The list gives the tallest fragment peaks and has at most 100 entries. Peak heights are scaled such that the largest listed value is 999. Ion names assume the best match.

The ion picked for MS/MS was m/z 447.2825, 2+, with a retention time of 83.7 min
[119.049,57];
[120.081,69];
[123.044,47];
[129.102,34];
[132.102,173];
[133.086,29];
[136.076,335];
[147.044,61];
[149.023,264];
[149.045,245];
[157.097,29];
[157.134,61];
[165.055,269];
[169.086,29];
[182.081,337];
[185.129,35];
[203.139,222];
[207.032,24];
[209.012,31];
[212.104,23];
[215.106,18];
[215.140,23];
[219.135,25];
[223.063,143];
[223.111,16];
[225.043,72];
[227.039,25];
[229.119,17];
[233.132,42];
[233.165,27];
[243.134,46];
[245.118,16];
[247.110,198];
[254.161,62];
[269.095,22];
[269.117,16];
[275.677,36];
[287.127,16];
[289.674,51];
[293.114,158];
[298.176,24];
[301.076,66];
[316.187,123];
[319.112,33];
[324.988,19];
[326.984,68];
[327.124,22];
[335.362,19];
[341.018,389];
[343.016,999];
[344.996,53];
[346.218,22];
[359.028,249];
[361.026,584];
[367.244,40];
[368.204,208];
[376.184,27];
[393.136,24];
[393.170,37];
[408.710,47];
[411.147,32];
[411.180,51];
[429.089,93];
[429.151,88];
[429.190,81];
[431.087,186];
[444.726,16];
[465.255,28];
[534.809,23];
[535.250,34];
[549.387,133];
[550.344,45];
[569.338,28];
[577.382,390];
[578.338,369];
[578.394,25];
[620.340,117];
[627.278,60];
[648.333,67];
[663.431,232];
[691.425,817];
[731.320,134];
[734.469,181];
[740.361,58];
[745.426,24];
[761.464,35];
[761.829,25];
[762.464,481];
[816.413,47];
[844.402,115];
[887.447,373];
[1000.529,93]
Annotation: 132.10 -> y1 +L; 203.14 -> y2 +A; 254.16 -> b2 +RP; 368.20 -> b3 +N; 465.26 -> b4 +P; 233.13 -> b4^2+; 578.34 -> b5 +L; 289.67 -> b5^2+; 691.43 -> b6 +L; 346.22 -> b6^2+; 762.46 -> b7 +A; 185.13 -> y2-H2O; 550.34 -> a5; 663.43 -> a6; 734.47 -> a7
ID: RPNPLLAL
Confidence: confident, 98%
PTMs: none
Calculated monoisotopic mass: 892.5494 Da
Precursor error: +1.1 ppm
Explained intensity: 27%
Bonds covered: 6 of 7
Protein match: Patatin-like phospholipase domain-containing protein 2 (PNPLA2, Q96AD5)
Residues: 257-264
Species: Homo sapiens
Neutral mass: 892.550 Da
Residues whose order the peaks leave open: R1-P2

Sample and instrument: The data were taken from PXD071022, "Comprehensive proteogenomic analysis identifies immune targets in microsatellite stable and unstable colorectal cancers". The sample is from Homo sapiens. Sample conditions: material: primary tumor tissue (colon); clinical group: colorectal adenocarcinoma; extract: HLA class I peptides (W6/32 immunoprecipitation). The peptides under study were measured in the absence of a protease digestion step. The mass spectrometer was Orbitrap Ascend.